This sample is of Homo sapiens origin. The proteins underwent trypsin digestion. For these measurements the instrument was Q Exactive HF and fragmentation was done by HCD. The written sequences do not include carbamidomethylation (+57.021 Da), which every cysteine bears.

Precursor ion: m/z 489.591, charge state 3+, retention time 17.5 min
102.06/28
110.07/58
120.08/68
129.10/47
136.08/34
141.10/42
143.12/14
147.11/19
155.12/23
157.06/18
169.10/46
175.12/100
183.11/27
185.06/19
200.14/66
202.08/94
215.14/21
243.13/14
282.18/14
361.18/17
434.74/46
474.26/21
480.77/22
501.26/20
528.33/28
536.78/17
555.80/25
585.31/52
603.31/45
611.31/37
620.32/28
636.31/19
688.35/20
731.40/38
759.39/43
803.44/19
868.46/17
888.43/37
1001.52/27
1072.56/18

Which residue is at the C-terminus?
Arginine [R].

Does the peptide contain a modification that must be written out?
Negative.

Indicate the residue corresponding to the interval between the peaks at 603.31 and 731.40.
With a residue mass of 128.09, lysine (K) matches the gap of 128.09.

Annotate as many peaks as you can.
175.12	y1 +R
361.18	y3 +GE
474.26	y4 +L
603.31	y5 +E
731.40	y6 +K
868.46	y7 +H
434.74	y7++
555.80	y9++ +LE
620.32	y10++ +E
611.31	y10-H2O++
200.14	a2
215.14	LE-CO internal
243.13	LE internal
102.06	Imm-E
110.07	Imm-H

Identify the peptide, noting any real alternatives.
NLELEHKELGER, probability 0.99

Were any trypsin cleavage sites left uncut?
1 skipped, after K7.

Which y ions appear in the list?
y1, y3, y4, y5, y6, y7, y9 and y10.

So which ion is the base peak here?
The ion y1 accounts for m/z 175.12: the last residue (R), charge 1+.

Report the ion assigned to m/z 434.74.
The annotation at m/z 434.74 is y7++, which stands for the last 7 residues (HKELGER), charge 2+.